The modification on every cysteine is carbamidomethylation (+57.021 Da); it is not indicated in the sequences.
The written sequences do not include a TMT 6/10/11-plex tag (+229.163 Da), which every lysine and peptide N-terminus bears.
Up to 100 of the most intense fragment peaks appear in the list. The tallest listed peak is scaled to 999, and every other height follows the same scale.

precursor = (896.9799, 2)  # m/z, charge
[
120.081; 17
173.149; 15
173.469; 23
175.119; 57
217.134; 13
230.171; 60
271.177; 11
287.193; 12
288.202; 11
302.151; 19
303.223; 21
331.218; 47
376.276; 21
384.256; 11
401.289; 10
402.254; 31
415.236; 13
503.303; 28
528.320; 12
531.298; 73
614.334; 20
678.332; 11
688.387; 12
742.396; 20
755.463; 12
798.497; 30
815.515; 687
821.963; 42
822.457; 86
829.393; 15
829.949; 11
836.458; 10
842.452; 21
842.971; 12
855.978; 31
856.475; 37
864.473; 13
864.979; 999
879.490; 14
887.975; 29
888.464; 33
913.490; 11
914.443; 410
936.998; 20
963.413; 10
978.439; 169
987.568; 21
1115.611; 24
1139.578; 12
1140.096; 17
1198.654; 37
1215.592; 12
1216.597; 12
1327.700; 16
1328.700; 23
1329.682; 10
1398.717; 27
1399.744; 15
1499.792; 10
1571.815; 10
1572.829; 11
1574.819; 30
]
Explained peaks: y1 +R (175.119) | y2 +L (288.202) | y3 +L (401.289) | y7 (815.515) | y9 +GD (987.568) | y10 +Q (1115.611) | b1 +T (331.218) | b2 +A (402.254) | b3 +E (531.298) | b4 +M(ox) (678.332) | b7 +QGD (978.439) | y2-NH3 (271.177) | y3-NH3 (384.256) | y7-NH3 (798.497) | y11-CH4SO (1198.654) | y12-CH4SO (1327.700) | b4-CH4SO (614.334) | b5-CH4SO (742.396) | b7-CH4SO (914.443) | a1 (303.223) | a3 (503.303) | prec-CH4SO^2 (864.979) | prec-H2O^2 (887.975) | prec-NH3^2 (888.464) | int(PFG) (302.151) | int(PFGL) (415.236) | int(PFGLL) (528.320) | imm. F (120.081) | whole tag (230.171) | y12-CH4SO+i (1328.700)
Shortlist:
* TAEM(ox)QGDPFGLLLR - 99%
Calculated mass: 1791.9392 Da
Matched intensity: 83%
Backbone bonds with an ion: 9 of 13
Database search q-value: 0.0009
From protein: ATP-dependent Clp protease proteolytic subunit (CHLRE_12g500950v5, A8IJ60)
Protein positions: 59-72
Precursor neutral mass: 1791.945 Da
Order not fixed by the main ion series: G6-D7, P8-L11

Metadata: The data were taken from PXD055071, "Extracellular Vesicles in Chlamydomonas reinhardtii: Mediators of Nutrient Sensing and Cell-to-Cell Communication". Origin (species): Chlamydomonas reinhardtii. Sample conditions: material: extracellular vesicles from culture medium. The protease here was trypsin. Recorded with HCD fragmentation (instrument: Orbitrap Fusion).